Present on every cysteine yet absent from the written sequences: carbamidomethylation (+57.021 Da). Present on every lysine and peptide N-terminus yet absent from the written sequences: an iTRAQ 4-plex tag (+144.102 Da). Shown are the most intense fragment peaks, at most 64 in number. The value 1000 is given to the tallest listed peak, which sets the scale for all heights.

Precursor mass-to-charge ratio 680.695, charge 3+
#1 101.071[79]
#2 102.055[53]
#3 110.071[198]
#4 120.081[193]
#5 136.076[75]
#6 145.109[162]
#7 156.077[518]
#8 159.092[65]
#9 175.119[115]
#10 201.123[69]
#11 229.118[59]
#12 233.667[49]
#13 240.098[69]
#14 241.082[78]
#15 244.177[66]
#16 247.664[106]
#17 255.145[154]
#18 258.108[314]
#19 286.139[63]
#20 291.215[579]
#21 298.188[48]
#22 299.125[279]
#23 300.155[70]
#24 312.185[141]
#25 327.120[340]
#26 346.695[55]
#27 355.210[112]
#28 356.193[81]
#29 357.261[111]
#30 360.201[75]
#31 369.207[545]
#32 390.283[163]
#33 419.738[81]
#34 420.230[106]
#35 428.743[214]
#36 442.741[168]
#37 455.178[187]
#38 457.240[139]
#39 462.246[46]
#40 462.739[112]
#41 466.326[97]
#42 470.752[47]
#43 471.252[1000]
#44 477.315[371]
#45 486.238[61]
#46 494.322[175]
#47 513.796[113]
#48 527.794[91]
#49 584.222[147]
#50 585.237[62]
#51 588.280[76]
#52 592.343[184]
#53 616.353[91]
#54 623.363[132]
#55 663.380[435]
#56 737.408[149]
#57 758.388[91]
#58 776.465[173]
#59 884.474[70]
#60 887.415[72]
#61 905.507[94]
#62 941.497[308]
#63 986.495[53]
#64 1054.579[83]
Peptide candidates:
1. VIHENFGIVEGLMTTVH, 0.99
Chemical formula: C89[13C]3H146N23[15N]O26S; Monoisotopic mass: 2039.0632 Da; Protein match: Glyceraldehyde-3-phosphate dehydrogenase, testis-specific (Gapdhs, Q64467); Position in protein: 267-283; Taxon: Mus musculus; Neutral mass: 2039.063 Da; Residues whose order the peaks leave open: V9-E10, G11-L12
Fragment ions: 102.06 -> imm(E), 110.07 -> imm(H), 120.08 -> imm(F), 145.11 -> tag ion, 156.08 -> y1, 201.12 -> internal TV, 229.12 -> internal VE, 244.18 -> b1, 247.66 -> b3²⁺, 255.15 -> y2, 286.14 -> internal VEG, 300.16 -> internal EGL, 312.19 -> b4²⁺, 356.19 -> y3, 357.26 -> b2, 360.20 -> b5-H2O²⁺, 369.21 -> b5²⁺, 442.74 -> b6²⁺, 457.24 -> y4, 462.25 -> b7-H2O²⁺, 462.74 -> b7-NH3²⁺, 466.33 -> a3, 471.25 -> b7²⁺, 494.32 -> b3, 527.79 -> b8²⁺, 588.28 -> y5, 623.36 -> b4, 737.41 -> b5, 758.39 -> y7, 884.47 -> b6, 941.50 -> b7, 986.50 -> y9, 1054.58 -> b8

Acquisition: Taxon: Mus musculus. The sample: material: sperm; itraq mix: Cmtm4 knockout and wild type. The sample was digested using trypsin. Spectrometer: Q Exactive.